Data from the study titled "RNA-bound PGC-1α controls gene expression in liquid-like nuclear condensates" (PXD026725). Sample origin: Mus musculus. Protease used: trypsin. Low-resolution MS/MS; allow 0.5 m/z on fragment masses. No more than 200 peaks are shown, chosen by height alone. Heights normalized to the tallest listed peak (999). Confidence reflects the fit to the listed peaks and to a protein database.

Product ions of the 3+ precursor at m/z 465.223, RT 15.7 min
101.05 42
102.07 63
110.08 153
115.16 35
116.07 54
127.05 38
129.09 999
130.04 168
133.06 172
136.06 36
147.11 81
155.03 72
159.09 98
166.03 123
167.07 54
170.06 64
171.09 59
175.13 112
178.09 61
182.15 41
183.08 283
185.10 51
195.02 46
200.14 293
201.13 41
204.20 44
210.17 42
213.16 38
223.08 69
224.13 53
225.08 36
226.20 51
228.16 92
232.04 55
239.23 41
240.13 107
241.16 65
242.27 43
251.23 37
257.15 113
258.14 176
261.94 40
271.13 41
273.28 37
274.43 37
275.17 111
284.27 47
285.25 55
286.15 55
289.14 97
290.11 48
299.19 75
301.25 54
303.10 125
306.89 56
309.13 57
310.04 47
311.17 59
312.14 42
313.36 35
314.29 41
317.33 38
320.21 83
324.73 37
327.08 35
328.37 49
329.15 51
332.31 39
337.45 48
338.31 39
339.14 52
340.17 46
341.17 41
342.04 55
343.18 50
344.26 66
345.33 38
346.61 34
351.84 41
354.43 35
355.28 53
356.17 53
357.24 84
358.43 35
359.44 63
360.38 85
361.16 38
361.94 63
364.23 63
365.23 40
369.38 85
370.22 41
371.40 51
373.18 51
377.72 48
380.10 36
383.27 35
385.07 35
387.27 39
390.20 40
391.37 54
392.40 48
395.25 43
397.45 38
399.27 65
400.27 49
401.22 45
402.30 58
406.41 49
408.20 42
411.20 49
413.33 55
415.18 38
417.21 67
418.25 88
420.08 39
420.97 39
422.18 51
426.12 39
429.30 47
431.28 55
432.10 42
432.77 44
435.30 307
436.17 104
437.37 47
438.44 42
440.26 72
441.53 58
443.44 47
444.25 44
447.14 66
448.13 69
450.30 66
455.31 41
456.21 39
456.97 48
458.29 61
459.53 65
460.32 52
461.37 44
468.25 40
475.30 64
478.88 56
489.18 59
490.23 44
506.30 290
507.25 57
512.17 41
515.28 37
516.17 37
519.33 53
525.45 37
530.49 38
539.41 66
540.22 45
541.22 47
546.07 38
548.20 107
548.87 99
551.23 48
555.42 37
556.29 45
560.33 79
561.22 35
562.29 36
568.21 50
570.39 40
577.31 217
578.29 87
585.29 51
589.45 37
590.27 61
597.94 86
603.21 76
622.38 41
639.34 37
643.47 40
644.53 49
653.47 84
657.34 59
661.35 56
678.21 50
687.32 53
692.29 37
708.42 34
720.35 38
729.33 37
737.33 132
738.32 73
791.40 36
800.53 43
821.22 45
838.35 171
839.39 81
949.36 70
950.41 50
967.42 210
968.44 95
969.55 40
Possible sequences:
  AQVKETC[+57.0215]AAC[+57.0215]QK: confident, 99%
Formula: C55H96N18O20S2
Calculated mass: 1392.6490 Da
Matched intensity: 34%
Bond coverage: 10 of 11
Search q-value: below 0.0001
Observed mass: 1392.647 Da
Fragment assignments: [(147.11, "y1"), (275.17, "y2"), (435.30, "y3"), (506.30, "y4"), (577.31, "y5"), (289.14, "y5++"), (737.33, "y6"), (369.38, "y6++"), (838.35, "y7"), (967.42, "y8"), (548.20, "y9++"), (597.94, "y10++"), (200.14, "b2"), (299.19, "b3"), (556.29, "b5"), (657.34, "b6"), (129.09, "y1-H2O"), (257.15, "y2-H2O"), (258.14, "y2-NH3"), (418.25, "y3-NH3"), (183.08, "b2-NH3"), (320.21, "b6-H2O++"), (436.17, "y3 isotope"), (507.25, "y4 isotope"), (578.29, "y5 isotope"), (738.32, "y6 isotope"), (839.39, "y7 isotope"), (968.44, "y8 isotope")]